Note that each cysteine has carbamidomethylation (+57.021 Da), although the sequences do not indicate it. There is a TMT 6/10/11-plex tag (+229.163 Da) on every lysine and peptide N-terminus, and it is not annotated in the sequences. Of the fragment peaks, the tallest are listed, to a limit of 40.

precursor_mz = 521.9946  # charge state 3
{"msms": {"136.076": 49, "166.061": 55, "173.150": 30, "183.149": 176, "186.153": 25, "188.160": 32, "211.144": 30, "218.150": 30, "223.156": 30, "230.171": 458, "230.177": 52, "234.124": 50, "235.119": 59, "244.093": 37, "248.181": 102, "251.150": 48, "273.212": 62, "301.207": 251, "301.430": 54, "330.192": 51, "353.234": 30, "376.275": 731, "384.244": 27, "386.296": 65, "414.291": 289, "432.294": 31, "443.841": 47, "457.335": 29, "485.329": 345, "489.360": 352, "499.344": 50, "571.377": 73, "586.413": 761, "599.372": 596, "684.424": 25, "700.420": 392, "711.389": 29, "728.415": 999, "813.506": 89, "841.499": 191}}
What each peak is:
376.275 y(1)
489.360 y(2)
586.413 y(3)
301.207 b(1)
414.291 b(2)
485.329 b(3)
599.372 b(4)
728.415 b(5)
841.499 b(6)
711.389 b(5)-NH3
273.212 a(1)
386.296 a(2)
457.335 a(3)
571.377 a(4)
700.420 a(5)
813.506 a(6)
183.149 internal PI-CO
211.144 internal PI
223.156 internal LH-CO
235.119 internal HP
244.093 internal NE
251.150 internal LH
230.171 cleaved tag
Putative IDs:
#1 ALANELHPIK [firm, 99%]
Formula: C66[13C]8H124N16[15N]2O18
Calculated monoisotopic mass: 1562.9550 Da
Explained intensity: 89%
Bond coverage: 9 of 9
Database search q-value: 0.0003
From protein: Apical junction component 1 homolog (Ajm1, A2AJA9)
Measured neutral mass: 1562.962 Da

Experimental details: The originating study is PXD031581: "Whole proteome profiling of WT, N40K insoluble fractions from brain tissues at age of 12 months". Source species: Mus musculus. The sample: run type: fraction series; material: hippocampus; time: 12 months of age; extract: RIPA-insoluble fraction (8 M urea, 2% SDS); tmt mix: wild type and N40K transgenic; fraction: 15. Protease for the digest: trypsin. Peptides were fragmented with HCD and the spectra were recorded on Q Exactive HF.